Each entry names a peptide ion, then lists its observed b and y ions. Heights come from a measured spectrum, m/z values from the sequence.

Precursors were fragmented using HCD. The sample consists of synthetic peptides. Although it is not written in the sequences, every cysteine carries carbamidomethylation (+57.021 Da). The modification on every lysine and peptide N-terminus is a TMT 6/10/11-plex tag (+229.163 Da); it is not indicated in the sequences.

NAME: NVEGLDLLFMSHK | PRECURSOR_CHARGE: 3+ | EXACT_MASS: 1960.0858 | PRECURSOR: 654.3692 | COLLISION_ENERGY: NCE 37
Ion m/z | height [%] | Annotation
:--- | :--- | :---
257.171 | 23 | y2²⁺
300.687 | 17 | y3²⁺
344.213 | 7 | b1
366.207 | 8 | y4²⁺
376.276 | 49 | y1
439.741 | 10 | y5²⁺
443.282 | 9 | b2
496.283 | 3 | y6²⁺
513.335 | 35 | y2
552.826 | 2 | y7²⁺
572.324 | 17 | b3
600.367 | 50 | y3
629.346 | 22 | b4
731.407 | 32 | y4
742.430 | 8 | b5
857.457 | 100 | b6
878.476 | 29 | y5
970.541 | 50 | b7
991.560 | 5 | y6
1083.625 | 22 | b8
1219.671 | 1 | y8
1230.693 | 5 | b9
1361.734 | 1 | b10
1448.766 | 1 | b11

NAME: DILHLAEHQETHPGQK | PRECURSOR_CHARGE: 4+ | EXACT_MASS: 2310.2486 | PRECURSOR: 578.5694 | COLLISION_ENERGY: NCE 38
Ion m/z | height [%] | Annotation
:--- | :--- | :---
252.671 | 2 | y2²⁺
329.708 | 56 | y4²⁺
345.197 | 21 | b1
354.716 | 62 | b4²⁺
376.276 | 47 | y1
398.237 | 5 | y5²⁺
411.258 | 15 | b5²⁺
430.897 | 4 | y9³⁺
446.776 | 10 | b6²⁺
448.761 | 4 | y6²⁺
458.281 | 35 | b2
472.588 | 2 | b10³⁺
497.590 | 2 | y11³⁺
504.334 | 23 | y2
506.270 | 2 | b11³⁺
511.298 | 15 | b7²⁺
513.282 | 2 | y7²⁺
535.284 | 3 | y12³⁺
561.356 | 67 | y3
571.365 | 99 | b3
577.312 | 5 | y8²⁺
579.827 | 25 | b8²⁺
643.856 | 16 | b9²⁺
645.841 | 13 | y9²⁺
658.409 | 100 | y4
708.424 | 33 | b4
710.363 | 5 | y10²⁺
745.881 | 10 | y11²⁺
758.901 | 8 | b11²⁺
795.467 | 4 | y5
802.423 | 6 | y12²⁺
821.508 | 8 | b5
827.431 | 4 | b12²⁺
892.545 | 7 | b6
896.515 | 5 | y6
1021.588 | 9 | b7
1025.558 | 2 | y7
1158.647 | 2 | b8

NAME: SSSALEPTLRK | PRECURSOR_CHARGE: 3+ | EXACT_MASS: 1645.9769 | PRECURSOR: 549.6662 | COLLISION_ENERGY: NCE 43
Ion m/z | height [%] | Annotation
:--- | :--- | :---
266.692 | 2 | y2²⁺
317.202 | 15 | b1
323.234 | 5 | y3²⁺
373.758 | 1 | y4²⁺
376.276 | 42 | y1
404.234 | 10 | b2
422.284 | 100 | y5²⁺
486.806 | 3 | y6²⁺
491.266 | 30 | b3
532.377 | 2 | y2
543.348 | 3 | y7²⁺
562.303 | 83 | b4
578.866 | 3 | y8²⁺
622.382 | 5 | y9²⁺
636.361 | 3 | b10²⁺
665.898 | 7 | y10²⁺
675.387 | 41 | b5
804.430 | 36 | b6
843.561 | 14 | y5
972.604 | 4 | y6
1002.531 | 2 | b8
1085.688 | 3 | y7
1115.615 | 1 | b9
1156.725 | 2 | y8

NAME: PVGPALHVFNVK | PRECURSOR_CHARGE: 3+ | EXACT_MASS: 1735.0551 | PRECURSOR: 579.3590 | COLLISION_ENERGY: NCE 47
Ion m/z | height [%] | Annotation
:--- | :--- | :---
327.223 | 2 | b1
376.276 | 48 | y1
426.291 | 30 | b2
451.276 | 6 | b7²⁺
475.344 | 21 | y2
483.313 | 56 | b3
580.366 | 7 | b4
589.387 | 19 | y3
651.403 | 100 | b5
764.487 | 54 | b6
835.524 | 7 | y5
901.546 | 1 | b7

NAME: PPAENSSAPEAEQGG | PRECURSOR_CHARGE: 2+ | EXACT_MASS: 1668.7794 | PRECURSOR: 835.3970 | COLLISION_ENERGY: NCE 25
Ion m/z | height [%] | Annotation
:--- | :--- | :---
133.061 | 1 | y2
261.119 | 13 | y3
390.162 | 3 | y4
461.199 | 3 | y5
495.313 | 2 | b3
624.355 | 2 | b4
687.294 | 39 | y7
738.398 | 3 | b5
758.332 | 4 | y8
825.430 | 4 | b6
912.462 | 13 | b7
983.500 | 100 | b8
1209.595 | 12 | b10
1280.632 | 12 | b11
1409.675 | 16 | b12

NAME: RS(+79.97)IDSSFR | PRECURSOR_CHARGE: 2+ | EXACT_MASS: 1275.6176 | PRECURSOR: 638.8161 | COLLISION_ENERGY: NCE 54
Ion m/z | height [%] | Annotation
:--- | :--- | :---
175.119 | 100 | y1
322.187 | 11 | y2
386.271 | 14 | b1
409.219 | 7 | y3
496.251 | 36 | y4
611.278 | 5 | y5
724.362 | 4 | y6

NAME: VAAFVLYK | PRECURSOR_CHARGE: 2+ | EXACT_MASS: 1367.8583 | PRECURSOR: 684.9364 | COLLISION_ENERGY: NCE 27
Ion m/z | height [%] | Annotation
:--- | :--- | :---
329.239 | 98 | b1
376.276 | 67 | y1
400.276 | 55 | b2
471.313 | 63 | b3
539.339 | 78 | y2
618.381 | 70 | b4
652.423 | 100 | y3
717.450 | 69 | b5
751.492 | 52 | y4
830.534 | 59 | b6
898.560 | 53 | y5
969.597 | 38 | y6
993.597 | 24 | b7
1040.634 | 77 | y7